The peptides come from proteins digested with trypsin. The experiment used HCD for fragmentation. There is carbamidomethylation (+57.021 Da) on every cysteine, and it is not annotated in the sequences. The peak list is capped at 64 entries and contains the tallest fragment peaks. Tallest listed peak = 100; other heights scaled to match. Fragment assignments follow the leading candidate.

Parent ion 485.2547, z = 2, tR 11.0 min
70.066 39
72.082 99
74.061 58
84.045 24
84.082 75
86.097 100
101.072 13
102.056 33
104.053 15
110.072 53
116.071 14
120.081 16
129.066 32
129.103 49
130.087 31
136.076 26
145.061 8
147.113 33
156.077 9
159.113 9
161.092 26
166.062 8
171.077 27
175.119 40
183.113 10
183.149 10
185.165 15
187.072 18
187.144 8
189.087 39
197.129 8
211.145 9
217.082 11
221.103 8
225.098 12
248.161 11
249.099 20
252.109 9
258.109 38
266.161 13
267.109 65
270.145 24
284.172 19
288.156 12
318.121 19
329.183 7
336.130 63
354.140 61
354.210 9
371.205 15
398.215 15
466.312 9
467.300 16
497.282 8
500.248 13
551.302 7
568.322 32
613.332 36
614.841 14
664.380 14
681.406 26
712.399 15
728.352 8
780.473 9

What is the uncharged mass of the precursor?
Computed: 968.495 Da. Method: (m/z − 1.00728) × 2.

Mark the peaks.
147.11 y1 +K, 284.17 y2 +H, 371.21 y3 +S, 500.25 y4 +E, 613.33 y5 +I, 712.40 y6 +V, 129.07 b2 +AG, 258.11 b3 +E, 129.10 y1-H2O, 130.09 y1-NH3, 266.16 y2-H2O, 101.07 a2, 336.13 internal ESH-H2O, 354.14 internal ESH, 72.08 immonium V, 84.05 immonium E-H2O, 84.08 immonium K-NH3, 86.10 immonium L/I, 102.06 immonium E, 110.07 immonium H

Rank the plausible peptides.
1) AGEVIESHK (99%)